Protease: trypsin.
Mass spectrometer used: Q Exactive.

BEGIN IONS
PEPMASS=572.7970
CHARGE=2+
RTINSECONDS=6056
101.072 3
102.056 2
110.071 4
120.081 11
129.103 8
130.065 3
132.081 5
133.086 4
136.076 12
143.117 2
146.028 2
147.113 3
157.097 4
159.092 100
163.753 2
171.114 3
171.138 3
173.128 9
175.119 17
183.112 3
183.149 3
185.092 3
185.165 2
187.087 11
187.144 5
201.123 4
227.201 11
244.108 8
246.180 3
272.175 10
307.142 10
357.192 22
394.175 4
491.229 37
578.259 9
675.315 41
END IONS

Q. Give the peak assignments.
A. 147.113 y1 +K, 307.142 y2 +C[Carbamidomethyl], 394.175 y3 +S, 491.229 y4 +P, 578.259 y5 +S, 675.315 y6 +P, 171.114 b2 +LG, 357.192 b3 +W, 129.103 y1-18, 143.117 a2, 157.097 PS-28 internal, 185.092 PS internal, 244.108 GW internal, 159.092 imm. W

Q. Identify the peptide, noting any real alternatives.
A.
1. LGWIPSPSC[Carbamidomethyl]K 0.99

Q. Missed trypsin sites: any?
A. Missed sites: 0.